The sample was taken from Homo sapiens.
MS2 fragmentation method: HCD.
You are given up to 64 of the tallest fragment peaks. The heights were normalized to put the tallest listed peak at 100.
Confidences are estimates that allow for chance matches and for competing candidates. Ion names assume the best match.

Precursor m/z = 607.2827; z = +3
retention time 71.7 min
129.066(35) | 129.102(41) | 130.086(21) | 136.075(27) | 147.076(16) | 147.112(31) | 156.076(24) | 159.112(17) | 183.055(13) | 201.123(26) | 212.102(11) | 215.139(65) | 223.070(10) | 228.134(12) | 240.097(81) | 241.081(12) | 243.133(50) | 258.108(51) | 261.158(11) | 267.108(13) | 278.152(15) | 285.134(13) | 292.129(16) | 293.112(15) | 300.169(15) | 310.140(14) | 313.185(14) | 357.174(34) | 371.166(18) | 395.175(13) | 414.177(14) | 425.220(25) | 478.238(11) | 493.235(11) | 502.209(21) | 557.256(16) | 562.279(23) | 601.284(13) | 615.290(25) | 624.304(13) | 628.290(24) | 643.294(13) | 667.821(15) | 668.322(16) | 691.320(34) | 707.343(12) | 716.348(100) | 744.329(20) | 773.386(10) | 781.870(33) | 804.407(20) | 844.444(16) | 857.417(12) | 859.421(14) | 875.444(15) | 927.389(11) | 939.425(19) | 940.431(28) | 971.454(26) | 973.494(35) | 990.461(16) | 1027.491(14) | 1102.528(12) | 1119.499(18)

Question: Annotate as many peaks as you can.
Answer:
y1-H2O: 129.102
y1-NH3: 130.086
y1: 147.112
b2-H2O: 240.097
b2-NH3: 241.081
b2: 258.108
y2: 278.152
internal PSK: 313.185
internal EHF: 414.177
y3: 425.220
internal PSKED: 557.256
y4: 562.279
y10(2+): 624.304
internal PSKEDA: 628.290
y11(2+): 667.821
y11(2+) isotope: 668.322
y5: 691.320
y12-H2O(2+): 707.343
y12(2+): 716.348
y13(2+): 781.870
y6: 804.407
y7: 875.444
b8-H2O: 927.389
y8: 990.461

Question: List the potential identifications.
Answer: EQMPSKEDAIEHFMK
Posterior probability: 0.99
Not ruled out: none

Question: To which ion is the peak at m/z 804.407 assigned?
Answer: Identity of m/z 804.407: y6 - the last 6 residues (IEHFMK), charge 1+.